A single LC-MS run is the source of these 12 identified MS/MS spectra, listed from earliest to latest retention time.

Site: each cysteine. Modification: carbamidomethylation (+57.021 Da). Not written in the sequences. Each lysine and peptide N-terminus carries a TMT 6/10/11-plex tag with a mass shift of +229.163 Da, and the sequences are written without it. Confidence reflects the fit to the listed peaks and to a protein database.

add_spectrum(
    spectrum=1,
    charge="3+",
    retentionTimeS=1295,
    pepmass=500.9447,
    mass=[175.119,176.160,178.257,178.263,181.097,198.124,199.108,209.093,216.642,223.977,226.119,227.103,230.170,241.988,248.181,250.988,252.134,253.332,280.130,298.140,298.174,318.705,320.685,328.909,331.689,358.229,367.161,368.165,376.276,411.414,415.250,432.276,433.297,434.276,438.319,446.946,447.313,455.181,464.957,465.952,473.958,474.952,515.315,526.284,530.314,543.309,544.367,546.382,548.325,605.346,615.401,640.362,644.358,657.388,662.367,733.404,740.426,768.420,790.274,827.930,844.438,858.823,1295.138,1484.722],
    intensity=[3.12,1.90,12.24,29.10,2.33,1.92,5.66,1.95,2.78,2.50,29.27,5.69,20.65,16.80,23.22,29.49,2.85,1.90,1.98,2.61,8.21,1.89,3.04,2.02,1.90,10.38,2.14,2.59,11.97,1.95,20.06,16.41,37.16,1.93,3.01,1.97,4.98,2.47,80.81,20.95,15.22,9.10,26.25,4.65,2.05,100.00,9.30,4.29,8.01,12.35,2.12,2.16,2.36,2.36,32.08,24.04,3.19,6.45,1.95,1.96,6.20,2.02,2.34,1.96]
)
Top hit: QGQPQAGGDGK (99%)
Modified residues: only the fixed ones; Elemental formula: C57[13C]8H107N17[15N]2O21; Monoisotopic mass: 1499.8098 Da; Matched intensity: 51%; Protein's organism: Cricetulus griseus; Order not shown by the fragments: none
Fragment matches: 198.124 int(QP-CO), 226.119 int(QP), 230.170 cleaved tag, 331.689 y5++, 358.229 b1, 376.276 y1, 415.250 b2, 433.297 y2, 515.315 a3, 526.284 b3-NH3, 530.314 y3-H2O, 543.309 b3, 548.325 y3, 605.346 y4, 640.362 b4, 644.358 y5-H2O, 662.367 y5, 733.404 y6, 740.426 a5, 768.420 b5, 844.438 y7-NH3

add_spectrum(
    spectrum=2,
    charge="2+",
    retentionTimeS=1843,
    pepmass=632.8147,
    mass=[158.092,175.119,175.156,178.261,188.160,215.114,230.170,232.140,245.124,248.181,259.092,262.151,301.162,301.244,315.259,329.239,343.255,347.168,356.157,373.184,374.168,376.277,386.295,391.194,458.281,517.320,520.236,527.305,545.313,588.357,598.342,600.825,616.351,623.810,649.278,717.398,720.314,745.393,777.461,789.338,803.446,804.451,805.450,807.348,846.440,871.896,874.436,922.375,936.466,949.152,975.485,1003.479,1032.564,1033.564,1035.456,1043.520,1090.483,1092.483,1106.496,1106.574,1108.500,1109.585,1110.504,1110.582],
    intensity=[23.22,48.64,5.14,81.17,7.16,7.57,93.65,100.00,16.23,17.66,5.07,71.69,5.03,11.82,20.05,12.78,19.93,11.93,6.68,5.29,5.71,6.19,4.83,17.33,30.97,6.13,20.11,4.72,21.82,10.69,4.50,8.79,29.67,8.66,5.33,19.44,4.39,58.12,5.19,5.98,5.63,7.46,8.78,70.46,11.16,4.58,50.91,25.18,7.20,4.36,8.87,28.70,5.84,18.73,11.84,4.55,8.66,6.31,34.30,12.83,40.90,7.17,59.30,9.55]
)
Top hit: LDSAEEESR (99%)
Modified residues: only the fixed ones; Elemental formula: C48[13C]4H86N13[15N]O22; Monoisotopic mass: 1263.6146 Da; Matched intensity: 58%; Protein's organism: Cricetulus griseus; Order not shown by the fragments: none
Fragment matches: 158.092 y1-NH3, 175.119 y1, 230.170 cleaved tag, 245.124 y2-NH3, 259.092 int(EE), 262.151 y2, 315.259 a1, 343.255 b1, 373.184 y3-H2O, 374.168 y3-NH3, 391.194 y3, 458.281 b2, 517.320 a3, 520.236 y4, 527.305 b3-H2O, 545.313 b3, 588.357 a4, 598.342 b4-H2O, 616.351 b4, 623.810 parent-H2O++, 649.278 y5, 717.398 a5, 720.314 y6, 745.393 b5, 789.338 y7-H2O, 807.348 y7, 846.440 a6, 874.436 b6, 922.375 y8, 975.485 a7, 1003.479 b7

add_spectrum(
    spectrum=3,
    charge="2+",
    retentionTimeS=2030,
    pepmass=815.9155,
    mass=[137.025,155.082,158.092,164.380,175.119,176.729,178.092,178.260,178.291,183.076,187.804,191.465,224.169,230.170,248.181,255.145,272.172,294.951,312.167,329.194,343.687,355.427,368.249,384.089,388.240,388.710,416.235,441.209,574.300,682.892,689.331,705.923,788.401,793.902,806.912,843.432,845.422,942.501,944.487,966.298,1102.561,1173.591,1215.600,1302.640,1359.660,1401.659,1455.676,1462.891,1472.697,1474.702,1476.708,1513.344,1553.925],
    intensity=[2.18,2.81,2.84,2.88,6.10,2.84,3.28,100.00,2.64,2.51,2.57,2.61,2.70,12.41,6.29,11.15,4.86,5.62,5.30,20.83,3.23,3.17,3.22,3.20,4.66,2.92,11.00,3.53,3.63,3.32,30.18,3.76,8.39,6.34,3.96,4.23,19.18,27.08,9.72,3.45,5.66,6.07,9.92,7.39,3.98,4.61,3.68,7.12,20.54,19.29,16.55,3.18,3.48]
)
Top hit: GETGDVGVTGAEGPR (99%)
Modified residues: only the fixed ones; Elemental formula: C64[13C]4H112N19[15N]O26; Monoisotopic mass: 1629.8161 Da; Matched intensity: 48%; Protein's organism: Cricetulus griseus; Order not shown by the fragments: G1-E2, T3-G4, T9-G10
Fragment matches: 155.082 int(GP), 158.092 y1-NH3, 175.119 y1, 230.170 cleaved tag, 255.145 y2-NH3, 272.172 y2, 312.167 y3-NH3, 329.194 y3, 388.240 a2, 416.235 b2, 441.209 y4-NH3, 574.300 b4, 689.331 b5, 788.401 b6, 806.912 parent-H2O++, 843.432 y9, 845.422 b7, 942.501 y10, 944.487 b8, 1102.561 b10, 1173.591 b11, 1215.600 y13, 1302.640 b12, 1359.660 b13

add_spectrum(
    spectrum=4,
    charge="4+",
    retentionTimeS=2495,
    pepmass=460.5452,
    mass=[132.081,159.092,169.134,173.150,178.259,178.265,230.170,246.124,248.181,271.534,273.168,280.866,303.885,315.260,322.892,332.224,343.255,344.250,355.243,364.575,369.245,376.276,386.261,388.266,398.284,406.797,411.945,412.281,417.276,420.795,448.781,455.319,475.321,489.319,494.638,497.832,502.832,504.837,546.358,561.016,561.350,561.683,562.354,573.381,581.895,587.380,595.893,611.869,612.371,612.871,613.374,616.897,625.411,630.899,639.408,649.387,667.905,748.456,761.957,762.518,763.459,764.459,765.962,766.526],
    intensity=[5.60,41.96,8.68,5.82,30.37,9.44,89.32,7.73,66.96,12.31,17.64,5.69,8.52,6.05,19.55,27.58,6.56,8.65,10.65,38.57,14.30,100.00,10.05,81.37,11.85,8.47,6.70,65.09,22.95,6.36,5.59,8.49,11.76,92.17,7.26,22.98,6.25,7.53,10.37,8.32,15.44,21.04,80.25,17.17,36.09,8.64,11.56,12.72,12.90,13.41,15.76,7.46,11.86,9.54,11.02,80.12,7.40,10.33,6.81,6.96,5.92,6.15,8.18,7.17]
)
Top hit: RPKPGPVSWK (99%)
Modified residues: only the fixed ones; Elemental formula: C78[13C]12H146N19[15N]3O18; Monoisotopic mass: 1838.1499 Da; Matched intensity: 54%; Protein's organism: Cricetulus griseus; Order not shown by the fragments: R1-K3, P4-G5
Fragment matches: 159.092 imm. W, 230.170 cleaved tag, 273.168 y2-NH3++, 280.866 b3+++, 332.224 b5+++, 364.575 b6+++, 376.276 y1, 412.281 b3-NH3++, 420.795 b3++, 455.319 int(PK), 489.319 b5-NH3++, 497.832 b5++, 546.358 b6++, 562.354 y2, 587.380 b7-NH3++, 595.893 b7++, 630.899 b8-NH3++, 639.408 b8++, 649.387 y3, 748.456 y4

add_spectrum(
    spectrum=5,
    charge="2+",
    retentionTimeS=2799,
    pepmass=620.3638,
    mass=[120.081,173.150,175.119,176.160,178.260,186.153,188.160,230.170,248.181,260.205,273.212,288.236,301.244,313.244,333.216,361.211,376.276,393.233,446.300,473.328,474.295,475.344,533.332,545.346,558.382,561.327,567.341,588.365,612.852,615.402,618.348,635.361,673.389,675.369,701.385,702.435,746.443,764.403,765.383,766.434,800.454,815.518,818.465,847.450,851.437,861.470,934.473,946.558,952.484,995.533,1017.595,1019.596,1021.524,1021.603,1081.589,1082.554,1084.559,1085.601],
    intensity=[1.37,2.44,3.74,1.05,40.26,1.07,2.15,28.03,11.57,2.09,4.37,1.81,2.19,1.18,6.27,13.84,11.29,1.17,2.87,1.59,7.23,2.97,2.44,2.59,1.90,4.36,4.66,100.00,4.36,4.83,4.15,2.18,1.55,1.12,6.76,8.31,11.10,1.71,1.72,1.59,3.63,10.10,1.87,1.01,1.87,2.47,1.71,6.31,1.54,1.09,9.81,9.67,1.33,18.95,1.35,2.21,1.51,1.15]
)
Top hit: MLSGM(ox)VK (90%)
Modified residues: oxidation on M5; Elemental formula: C48[13C]8H100N10[15N]2O14S2; Monoisotopic mass: 1238.7132 Da; Matched intensity: 56%; Protein's organism: Cricetulus griseus; Order not shown by the fragments: none
Fragment matches: 230.170 cleaved tag, 333.216 a1, 361.211 b1, 376.276 y1, 446.300 a2, 474.295 b2, 475.344 y2, 533.332 a3, 558.382 y3-CH4SO, 561.327 b3, 588.365 parent-CH4SO++, 615.402 y4-CH4SO, 618.348 b4, 701.385 b5-CH4SO, 702.435 y5-CH4SO, 765.383 b5, 766.434 y5, 800.454 b6-CH4SO, 815.518 y6-CH4SO

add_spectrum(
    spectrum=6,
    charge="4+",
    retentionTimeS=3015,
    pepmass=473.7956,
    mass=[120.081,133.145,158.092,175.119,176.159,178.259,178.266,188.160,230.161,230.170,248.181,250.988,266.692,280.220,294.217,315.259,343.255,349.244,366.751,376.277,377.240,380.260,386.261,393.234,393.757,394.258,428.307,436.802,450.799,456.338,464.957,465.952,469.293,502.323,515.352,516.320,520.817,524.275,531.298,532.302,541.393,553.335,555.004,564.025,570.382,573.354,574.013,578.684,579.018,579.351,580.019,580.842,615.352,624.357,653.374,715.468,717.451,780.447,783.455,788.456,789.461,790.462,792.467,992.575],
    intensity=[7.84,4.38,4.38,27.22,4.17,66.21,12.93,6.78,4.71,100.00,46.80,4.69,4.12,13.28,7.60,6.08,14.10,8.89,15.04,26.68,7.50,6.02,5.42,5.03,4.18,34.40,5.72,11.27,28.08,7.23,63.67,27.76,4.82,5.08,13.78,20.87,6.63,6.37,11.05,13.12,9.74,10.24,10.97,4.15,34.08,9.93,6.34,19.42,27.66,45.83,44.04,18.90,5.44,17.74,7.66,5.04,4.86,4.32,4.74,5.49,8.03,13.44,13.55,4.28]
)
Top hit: KAEIMESIKR (99%)
Modified residues: only the fixed ones; Elemental formula: C75[13C]12H153N18[15N]3O22S; Monoisotopic mass: 1891.1533 Da; Matched intensity: 34%; Order not shown by the fragments: A2-E3
Fragment matches: 158.092 y1-NH3, 175.119 y1, 230.170 cleaved tag, 266.692 y2++, 294.217 b1++, 366.751 y4++, 394.258 b3++, 450.799 b4++, 469.293 parent-H2O++++, 515.352 y2-NH3, 516.320 b5++, 553.335 y7++, 573.354 b9+++, 580.842 b6++, 615.352 b7-H2O++, 624.357 b7++, 653.374 y9++, 715.468 y4-NH3, 992.575 y6

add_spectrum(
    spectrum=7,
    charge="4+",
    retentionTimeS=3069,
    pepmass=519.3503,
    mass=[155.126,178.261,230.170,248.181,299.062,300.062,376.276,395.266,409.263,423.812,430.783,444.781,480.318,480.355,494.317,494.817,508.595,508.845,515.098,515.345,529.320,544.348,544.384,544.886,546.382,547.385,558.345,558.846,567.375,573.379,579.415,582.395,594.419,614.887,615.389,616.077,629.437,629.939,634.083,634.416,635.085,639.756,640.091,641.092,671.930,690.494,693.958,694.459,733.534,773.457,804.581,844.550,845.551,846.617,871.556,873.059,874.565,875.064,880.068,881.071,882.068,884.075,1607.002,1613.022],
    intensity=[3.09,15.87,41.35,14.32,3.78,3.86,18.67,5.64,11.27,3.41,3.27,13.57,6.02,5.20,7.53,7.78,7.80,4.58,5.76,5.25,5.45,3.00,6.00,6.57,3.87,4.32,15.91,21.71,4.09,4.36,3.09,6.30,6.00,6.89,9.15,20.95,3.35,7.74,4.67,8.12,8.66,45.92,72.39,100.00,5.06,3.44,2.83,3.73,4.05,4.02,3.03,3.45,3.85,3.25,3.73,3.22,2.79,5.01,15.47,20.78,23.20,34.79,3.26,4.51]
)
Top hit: TKEAVQLLKK (90%)
Modified residues: only the fixed ones; Elemental formula: C84[13C]16H176N18[15N]4O23; Monoisotopic mass: 2073.3697 Da; Matched intensity: 28%; Order not shown by the fragments: T1-K2
Fragment matches: 230.170 cleaved tag, 376.276 y1, 409.263 b3++, 423.812 y3++, 444.781 b4++, 480.355 y4++, 494.317 b5++, 494.817 b5++ 13C, 515.098 parent-NH3++++, 515.345 parent-NH3++++ 13C, 544.384 y5++, 544.886 y5++ 13C, 558.345 b6++, 558.846 b6++ 13C, 614.887 b7++, 615.389 b7++ 13C, 629.437 y7++, 693.958 y8++, 694.459 y8++ 13C, 733.534 y2, 846.617 y3

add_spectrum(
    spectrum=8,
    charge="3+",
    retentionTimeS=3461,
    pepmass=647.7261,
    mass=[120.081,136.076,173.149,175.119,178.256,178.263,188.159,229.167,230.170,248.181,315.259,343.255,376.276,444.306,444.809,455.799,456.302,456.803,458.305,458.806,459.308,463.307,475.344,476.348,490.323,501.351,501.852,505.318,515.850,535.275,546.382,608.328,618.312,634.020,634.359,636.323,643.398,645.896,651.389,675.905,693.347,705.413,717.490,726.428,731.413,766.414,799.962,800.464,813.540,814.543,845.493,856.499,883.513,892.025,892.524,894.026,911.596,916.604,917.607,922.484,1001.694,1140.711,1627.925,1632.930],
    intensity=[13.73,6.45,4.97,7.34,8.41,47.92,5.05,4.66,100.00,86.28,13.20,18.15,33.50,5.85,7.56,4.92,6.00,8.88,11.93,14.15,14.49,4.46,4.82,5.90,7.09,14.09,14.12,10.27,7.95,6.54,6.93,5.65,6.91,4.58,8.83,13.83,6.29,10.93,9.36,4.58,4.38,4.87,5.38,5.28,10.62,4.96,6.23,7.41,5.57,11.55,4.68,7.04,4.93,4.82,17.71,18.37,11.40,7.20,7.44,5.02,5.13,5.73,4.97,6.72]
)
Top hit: LFTNLKDTSSK (99%)
Modified residues: only the fixed ones; Elemental formula: C79[13C]12H152N17[15N]3O25; Monoisotopic mass: 1940.1551 Da; Matched intensity: 34%; Order not shown by the fragments: L5-K6, T8-S9
Fragment matches: 120.081 imm. F, 230.170 cleaved tag, 315.259 a1, 343.255 b1, 376.276 y1, 463.307 y2, 490.323 b2, 634.359 y4-NH3, 645.896 b7++, 651.389 y4, 675.905 y8++, 705.413 b4, 726.428 y9++, 766.414 y5, 799.962 y10++, 800.464 y10++ 13C

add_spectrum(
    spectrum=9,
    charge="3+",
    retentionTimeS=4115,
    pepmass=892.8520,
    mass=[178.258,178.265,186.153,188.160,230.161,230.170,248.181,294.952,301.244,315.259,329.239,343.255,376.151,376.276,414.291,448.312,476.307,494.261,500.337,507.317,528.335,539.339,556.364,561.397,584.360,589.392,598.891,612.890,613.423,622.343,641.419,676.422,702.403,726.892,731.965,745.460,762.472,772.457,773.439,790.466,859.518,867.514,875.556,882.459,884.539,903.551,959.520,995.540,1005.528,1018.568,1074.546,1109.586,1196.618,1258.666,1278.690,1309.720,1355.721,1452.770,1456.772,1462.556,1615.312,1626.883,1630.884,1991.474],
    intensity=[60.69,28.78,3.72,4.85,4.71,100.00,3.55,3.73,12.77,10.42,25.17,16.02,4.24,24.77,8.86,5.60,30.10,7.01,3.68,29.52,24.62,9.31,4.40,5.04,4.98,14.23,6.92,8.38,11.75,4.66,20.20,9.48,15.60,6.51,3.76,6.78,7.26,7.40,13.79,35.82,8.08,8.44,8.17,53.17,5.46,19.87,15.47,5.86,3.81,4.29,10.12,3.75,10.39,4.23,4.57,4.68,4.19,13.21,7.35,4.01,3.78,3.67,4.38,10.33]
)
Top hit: LANLPEKPPAIDWAYYK (99%)
Modified residues: only the fixed ones; Elemental formula: C120[13C]12H201N24[15N]3O31; Monoisotopic mass: 2675.5295 Da; Matched intensity: 43%; Protein's organism: Cricetulus griseus; Order not shown by the fragments: P5-E6
Fragment matches: 230.170 cleaved tag, 315.259 a1, 343.255 b1, 376.276 y1, 414.291 b2, 494.261 int(PPAID), 500.337 a3, 528.335 b3, 539.339 y2, 584.360 int(PEK), 612.890 b7++, 613.423 a4, 641.419 b4, 702.403 y3, 726.892 y10++, 745.460 b10++, 773.439 y4, 859.518 b12++, 867.514 b6, 959.520 y5, 1018.568 y13++, 1074.546 y6, 1258.666 y8, 1355.721 y9, 1452.770 y10

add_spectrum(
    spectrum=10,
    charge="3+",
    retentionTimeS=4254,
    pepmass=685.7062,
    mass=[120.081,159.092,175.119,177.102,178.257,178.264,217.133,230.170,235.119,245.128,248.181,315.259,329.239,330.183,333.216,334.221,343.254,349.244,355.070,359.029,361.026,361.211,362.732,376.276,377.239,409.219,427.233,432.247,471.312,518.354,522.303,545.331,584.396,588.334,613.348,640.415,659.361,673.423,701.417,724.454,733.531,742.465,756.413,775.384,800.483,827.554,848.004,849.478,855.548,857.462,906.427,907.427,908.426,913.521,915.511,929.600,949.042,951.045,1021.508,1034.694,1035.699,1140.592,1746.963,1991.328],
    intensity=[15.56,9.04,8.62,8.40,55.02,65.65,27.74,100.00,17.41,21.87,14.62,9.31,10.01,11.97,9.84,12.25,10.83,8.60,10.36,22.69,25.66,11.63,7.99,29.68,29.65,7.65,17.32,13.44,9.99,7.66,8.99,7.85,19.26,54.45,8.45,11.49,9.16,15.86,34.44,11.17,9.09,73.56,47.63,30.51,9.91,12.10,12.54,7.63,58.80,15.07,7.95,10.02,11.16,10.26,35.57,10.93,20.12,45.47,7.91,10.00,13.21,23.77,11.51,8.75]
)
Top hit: FPNLVDPWTPHLYAR (99%)
Modified residues: only the fixed ones; Elemental formula: C96[13C]4H144N23[15N]O23; Monoisotopic mass: 2054.0941 Da; Matched intensity: 34%; Protein's organism: Cricetulus griseus; Order not shown by the fragments: P2-N3, P7-W8, Y13-A14
Fragment matches: 120.081 imm. F, 159.092 imm. W, 175.119 y1, 230.170 cleaved tag, 330.183 y5++, 349.244 a1, 377.239 b1, 409.219 y3, 522.303 y4, 588.334 b3, 659.361 y5, 673.423 a4, 701.417 b4, 756.413 y6, 800.483 b5, 857.462 y7, 915.511 b6, 1140.592 y9
Looks chimeric with: MALDDMISTLKK/3 at m/z 685.07, with 376.276 y1, 432.247 b2, 545.331 b3, 733.531 y2, 775.384 b5, 906.427 b6, 1034.694 y5

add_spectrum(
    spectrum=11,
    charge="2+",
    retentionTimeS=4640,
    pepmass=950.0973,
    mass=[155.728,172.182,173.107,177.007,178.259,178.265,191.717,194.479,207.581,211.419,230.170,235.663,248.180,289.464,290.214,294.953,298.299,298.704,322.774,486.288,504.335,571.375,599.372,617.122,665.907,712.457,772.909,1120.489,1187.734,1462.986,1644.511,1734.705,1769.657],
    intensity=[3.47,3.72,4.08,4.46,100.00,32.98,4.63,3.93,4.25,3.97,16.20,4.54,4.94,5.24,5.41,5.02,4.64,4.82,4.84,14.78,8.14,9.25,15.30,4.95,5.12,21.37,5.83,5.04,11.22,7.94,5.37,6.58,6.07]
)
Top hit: AGQLLPVVQFLQK (90%)
Modified residues: only the fixed ones; Elemental formula: C84[13C]8H153N19[15N]2O21; Monoisotopic mass: 1898.1759 Da; Matched intensity: 28%; Protein's organism: Cricetulus griseus; Order not shown by the fragments: A1-Q3, P6-L11, Q12-K13
Fragment matches: 230.170 cleaved tag, 486.288 b3, 504.335 y2, 571.375 a4, 599.372 b4, 712.457 b5, 1187.734 y8

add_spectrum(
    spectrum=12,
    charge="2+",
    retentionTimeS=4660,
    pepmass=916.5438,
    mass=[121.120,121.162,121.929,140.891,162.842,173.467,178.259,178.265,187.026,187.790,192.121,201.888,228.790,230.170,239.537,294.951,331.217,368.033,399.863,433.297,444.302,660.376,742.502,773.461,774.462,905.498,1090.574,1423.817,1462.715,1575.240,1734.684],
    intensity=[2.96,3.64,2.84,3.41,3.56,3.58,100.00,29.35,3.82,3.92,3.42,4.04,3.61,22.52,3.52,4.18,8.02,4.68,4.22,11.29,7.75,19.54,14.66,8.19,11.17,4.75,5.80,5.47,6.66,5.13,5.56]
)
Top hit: TLTDIMWPVIGK (99%)
Modified residues: only the fixed ones; Elemental formula: C80[13C]8H144N16[15N]2O21S; Monoisotopic mass: 1831.0683 Da; Matched intensity: 30%; Protein's organism: Cricetulus griseus; Order not shown by the fragments: T3-D4, M6-W7, P8-I10, G11-K12
Fragment matches: 230.170 cleaved tag, 331.217 b1, 433.297 y2, 444.302 b2, 660.376 b4, 742.502 y5, 773.461 b5, 1090.574 b7

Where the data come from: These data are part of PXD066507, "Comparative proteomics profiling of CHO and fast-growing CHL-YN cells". Species: Cricetulus griseus. Experimental condition: tmt channels: CHO-K1-IgG cells, CHL-YN-IgG cells, lung tissue (triplicates); fraction: 23. The enzyme used for digestion was trypsin. Instrument: Orbitrap Fusion Lumos; fragmentation: HCD.